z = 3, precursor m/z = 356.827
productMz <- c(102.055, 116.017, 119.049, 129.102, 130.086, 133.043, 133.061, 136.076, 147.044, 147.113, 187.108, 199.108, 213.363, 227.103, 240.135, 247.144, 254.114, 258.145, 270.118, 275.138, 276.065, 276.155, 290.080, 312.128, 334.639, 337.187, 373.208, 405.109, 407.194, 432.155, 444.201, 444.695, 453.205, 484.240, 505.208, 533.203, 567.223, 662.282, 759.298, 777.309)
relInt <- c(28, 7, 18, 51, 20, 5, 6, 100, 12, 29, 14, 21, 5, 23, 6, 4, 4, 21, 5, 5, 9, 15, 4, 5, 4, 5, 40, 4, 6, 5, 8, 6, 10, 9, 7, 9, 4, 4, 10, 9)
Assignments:
102.055 → imm E
129.102 → y1-H2O+
130.086 → y1-NH3+
133.043 → imm C(cam)
136.076 → imm Y
147.113 → y1+
187.108 → y3++
199.108 → internal EP-CO
227.103 → internal EP
258.145 → y2-H2O+
275.138 → b2-NH3+
276.065 → internal DC[+57.0215]
276.155 → y2+
290.080 → internal C[+57.0215]E
373.208 → y3+
405.109 → internal DC[+57.0215]E
407.194 → b3+
444.201 → y7-H2O++
444.695 → y7-NH3++
453.205 → y7++
484.240 → y4-H2O+
533.203 → internal KDC[+57.0215]E
567.223 → b4+
662.282 → y5+
759.298 → y6-H2O+
777.309 → y6+
Suggested sequence: YKDC[+57.0215]EPEK
Confidence: very high, 99%
Next best: none in contention
Mods: carbamidomethylation on C4 | Monoisotopic mass: 1067.4594 Da | Matched intensity: 83% | Backbone bonds with an ion: 7 of 7 | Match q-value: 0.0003 | Precursor neutral mass: 1067.459 Da | Residues the ladder does not order: none

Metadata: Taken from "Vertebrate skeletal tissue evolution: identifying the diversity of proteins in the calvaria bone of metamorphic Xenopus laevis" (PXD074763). In terms of species, the sample is from Xenopus laevis. Sample conditions: material: calvaria bone (frontoparietal); time: stage NF60 (metamorphic tadpole). The protein sample was treated with trypsin for digestion. Data were collected with HCD fragmentation on Q Exactive HF-X.